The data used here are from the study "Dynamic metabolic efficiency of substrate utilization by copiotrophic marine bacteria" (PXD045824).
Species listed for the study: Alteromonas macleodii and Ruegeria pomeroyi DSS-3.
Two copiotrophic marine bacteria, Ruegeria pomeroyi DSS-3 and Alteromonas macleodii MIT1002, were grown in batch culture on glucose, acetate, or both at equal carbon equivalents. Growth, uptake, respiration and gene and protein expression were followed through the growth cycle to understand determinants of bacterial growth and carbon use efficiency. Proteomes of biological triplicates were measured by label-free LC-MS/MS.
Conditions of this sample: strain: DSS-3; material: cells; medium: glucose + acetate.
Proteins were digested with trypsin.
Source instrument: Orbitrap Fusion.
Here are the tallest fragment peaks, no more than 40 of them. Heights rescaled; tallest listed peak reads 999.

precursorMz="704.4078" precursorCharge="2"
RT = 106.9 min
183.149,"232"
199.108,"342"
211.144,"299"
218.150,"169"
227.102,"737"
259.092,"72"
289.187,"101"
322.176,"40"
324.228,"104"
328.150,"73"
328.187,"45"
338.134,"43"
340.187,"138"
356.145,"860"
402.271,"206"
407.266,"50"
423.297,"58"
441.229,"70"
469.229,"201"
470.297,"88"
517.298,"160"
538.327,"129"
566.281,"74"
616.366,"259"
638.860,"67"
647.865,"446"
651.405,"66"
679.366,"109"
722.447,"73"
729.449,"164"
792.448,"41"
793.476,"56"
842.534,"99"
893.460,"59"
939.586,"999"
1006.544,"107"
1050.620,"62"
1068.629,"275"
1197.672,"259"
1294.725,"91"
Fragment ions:
y2	218.150
y3	289.187
y4	402.271
y5	517.298
y6	616.366
y7	729.449
y8	842.534
y9	939.586
y9^2	470.297
y10	1068.629
y11	1197.672
y12	1294.725
y12^2	647.865
b2	211.144
b3	340.187
b4	469.229
b5	566.281
b6	679.366
b7	792.448
b9	1006.544
y10-H2O	1050.620
y12-H2O^2	638.860
b3-H2O	322.176
a2	183.149
internal PE-CO	199.108
internal PE	227.102
internal EE	259.092
internal PLI	324.228
internal IVD	328.187
internal PEE-H2O	338.134
internal PEE	356.145
internal PLIV	423.297
internal PLIVD	538.327
internal PLIVDL	651.405
First choice: IPEEPLIVDLAAK (99%)
Error: -0.7 ppm; Explained intensity: 95%; Protein: Oligopeptide ABC transporter, periplasmic oligopeptide-binding protein (SPO0560, Q5LVY4); Measured neutral mass: 1406.801 Da; Residues the ladder does not order: A12-K13